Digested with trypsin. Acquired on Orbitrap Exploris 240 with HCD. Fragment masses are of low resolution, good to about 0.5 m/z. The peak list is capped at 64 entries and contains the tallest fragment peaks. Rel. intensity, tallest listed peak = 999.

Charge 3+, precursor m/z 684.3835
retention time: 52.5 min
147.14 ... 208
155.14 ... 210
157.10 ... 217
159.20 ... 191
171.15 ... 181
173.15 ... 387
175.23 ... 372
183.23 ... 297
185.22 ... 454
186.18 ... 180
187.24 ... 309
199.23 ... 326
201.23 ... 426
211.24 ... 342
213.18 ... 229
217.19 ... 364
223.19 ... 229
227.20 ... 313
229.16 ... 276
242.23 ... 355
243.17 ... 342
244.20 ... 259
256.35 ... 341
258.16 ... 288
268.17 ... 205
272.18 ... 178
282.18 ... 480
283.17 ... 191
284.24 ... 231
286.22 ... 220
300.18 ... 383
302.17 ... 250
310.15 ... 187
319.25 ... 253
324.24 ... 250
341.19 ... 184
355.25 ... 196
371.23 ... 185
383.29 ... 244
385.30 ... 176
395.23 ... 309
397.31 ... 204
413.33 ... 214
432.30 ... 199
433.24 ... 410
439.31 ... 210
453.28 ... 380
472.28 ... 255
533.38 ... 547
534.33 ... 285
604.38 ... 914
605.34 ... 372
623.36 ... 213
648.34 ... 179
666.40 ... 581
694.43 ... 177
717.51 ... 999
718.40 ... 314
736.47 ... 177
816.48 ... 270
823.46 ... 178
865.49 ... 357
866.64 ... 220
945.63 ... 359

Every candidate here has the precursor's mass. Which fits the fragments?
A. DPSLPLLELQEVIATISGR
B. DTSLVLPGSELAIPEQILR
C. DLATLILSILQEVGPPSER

Answer: A (DPSLPLLELQEVIATISGR).

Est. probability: 99%
Peak assignments: 175.23 -> y(1), 185.22 -> a(2), 213.18 -> b(2), 272.18 -> a(3), 282.18 -> b(3)-H2O, 300.18 -> b(3), 302.17 -> y(3)-NH3, 319.25 -> y(3), 385.30 -> a(4), 395.23 -> b(4)-H2O, 413.33 -> b(4), 432.30 -> y(4), 533.38 -> y(5), 604.38 -> y(6), 605.34 -> y(6) 13C, 623.36 -> b(6), 717.51 -> y(7), 718.40 -> y(7) 13C, 736.47 -> b(7), 816.48 -> y(8), 865.49 -> b(8), 866.64 -> b(8) 13C, 945.63 -> y(9)